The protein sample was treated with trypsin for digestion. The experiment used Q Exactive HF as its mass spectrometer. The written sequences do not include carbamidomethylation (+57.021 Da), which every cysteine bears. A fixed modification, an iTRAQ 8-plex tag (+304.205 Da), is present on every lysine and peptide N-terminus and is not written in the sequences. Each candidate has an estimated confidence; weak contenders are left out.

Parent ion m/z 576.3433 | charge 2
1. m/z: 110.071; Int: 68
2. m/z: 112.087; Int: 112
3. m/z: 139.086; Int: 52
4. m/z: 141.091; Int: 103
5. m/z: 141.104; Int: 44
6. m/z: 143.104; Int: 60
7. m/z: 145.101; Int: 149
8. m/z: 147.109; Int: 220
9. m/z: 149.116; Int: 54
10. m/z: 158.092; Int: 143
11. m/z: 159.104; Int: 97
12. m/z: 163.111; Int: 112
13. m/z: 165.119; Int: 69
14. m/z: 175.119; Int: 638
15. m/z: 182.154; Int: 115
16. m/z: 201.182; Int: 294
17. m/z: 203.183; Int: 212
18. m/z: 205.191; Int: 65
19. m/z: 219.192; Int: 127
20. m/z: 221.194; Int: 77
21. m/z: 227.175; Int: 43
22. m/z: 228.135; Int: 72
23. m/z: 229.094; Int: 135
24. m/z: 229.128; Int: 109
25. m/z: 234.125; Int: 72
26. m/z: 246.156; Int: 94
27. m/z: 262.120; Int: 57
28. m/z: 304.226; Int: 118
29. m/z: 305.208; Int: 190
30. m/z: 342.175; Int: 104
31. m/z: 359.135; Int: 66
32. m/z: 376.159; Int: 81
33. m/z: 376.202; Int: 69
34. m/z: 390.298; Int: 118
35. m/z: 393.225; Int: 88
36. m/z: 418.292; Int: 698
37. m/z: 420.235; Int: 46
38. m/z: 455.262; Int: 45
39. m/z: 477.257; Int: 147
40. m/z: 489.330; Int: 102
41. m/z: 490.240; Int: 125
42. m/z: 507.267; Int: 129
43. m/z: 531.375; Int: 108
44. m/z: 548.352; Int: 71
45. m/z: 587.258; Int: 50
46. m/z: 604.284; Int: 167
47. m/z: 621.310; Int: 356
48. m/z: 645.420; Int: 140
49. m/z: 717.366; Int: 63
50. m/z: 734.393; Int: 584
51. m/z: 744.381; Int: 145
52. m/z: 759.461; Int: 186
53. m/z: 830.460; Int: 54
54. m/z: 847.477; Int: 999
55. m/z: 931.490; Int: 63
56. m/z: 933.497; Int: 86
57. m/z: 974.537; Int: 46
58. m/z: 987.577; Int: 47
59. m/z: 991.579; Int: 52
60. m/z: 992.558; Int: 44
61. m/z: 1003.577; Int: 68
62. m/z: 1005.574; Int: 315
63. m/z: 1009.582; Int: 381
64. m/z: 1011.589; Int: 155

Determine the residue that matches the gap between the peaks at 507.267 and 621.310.
That is a gap of 114.043, so it matches asparagine (N) (residue mass 114.043).

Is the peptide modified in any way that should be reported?
No, nothing to report.

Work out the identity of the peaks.
y1 = 175.119, y2 = 246.156, y3 = 393.225, y4 = 507.267, y5 = 621.310, y6 = 734.393, b1 = 418.292, b2 = 531.375, b3 = 645.420, b4 = 759.461, y1-NH3 = 158.092, y2-NH3 = 229.128, y3-NH3 = 376.202, y4-NH3 = 490.240, y5-NH3 = 604.284, y6-NH3 = 717.366, a1 = 390.298, internal INN = 342.175, internal NNF = 376.159, immonium R-NH3 = 112.087

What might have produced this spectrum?
1) IINNFAR	99%

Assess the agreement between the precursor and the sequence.
By calculation the m/z is 576.3455, which means an error of -3.9 ppm.

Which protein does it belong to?
LanC-like protein 2 (A0A8C2PA91), residues 64 to 70 (not unique: other genes encoding it, 1).